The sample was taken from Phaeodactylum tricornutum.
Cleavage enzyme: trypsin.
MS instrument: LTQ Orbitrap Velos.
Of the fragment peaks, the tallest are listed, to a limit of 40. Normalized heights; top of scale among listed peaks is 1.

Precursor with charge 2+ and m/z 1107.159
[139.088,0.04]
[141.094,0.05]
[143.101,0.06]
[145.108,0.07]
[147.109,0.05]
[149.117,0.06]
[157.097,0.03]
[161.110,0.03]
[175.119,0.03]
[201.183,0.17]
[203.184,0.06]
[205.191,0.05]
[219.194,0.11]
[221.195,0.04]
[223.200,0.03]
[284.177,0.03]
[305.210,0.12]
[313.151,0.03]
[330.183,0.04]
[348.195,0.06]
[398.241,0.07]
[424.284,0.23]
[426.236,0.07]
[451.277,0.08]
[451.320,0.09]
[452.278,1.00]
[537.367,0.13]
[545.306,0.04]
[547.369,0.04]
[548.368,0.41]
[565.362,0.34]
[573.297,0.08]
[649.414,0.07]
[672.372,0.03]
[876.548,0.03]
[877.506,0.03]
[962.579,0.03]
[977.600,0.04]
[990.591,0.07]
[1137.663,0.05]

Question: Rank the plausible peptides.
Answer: (itraq8)-FIPTGGLFVTGGLTPK(itraq8)
Probability: 99%
Alternatives: none close

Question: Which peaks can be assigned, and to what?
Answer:
305.210 → intact tag
313.151 → internal-PTGG
424.284 → a1
426.236 → internal-PTGGL
451.320 → y1
452.278 → b1
537.367 → a2
548.368 → y2
565.362 → b2
649.414 → y3
876.548 → y6
877.506 → b6
977.600 → y7
990.591 → b7
1137.663 → b8

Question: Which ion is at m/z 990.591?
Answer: m/z 990.591 represents b7, namely the first 7 residues (FIPTGGL), charge 1+.

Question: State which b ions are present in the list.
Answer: b1, b2, b6, b7 and b8.

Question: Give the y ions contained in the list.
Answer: y1, y2, y3, y6 and y7.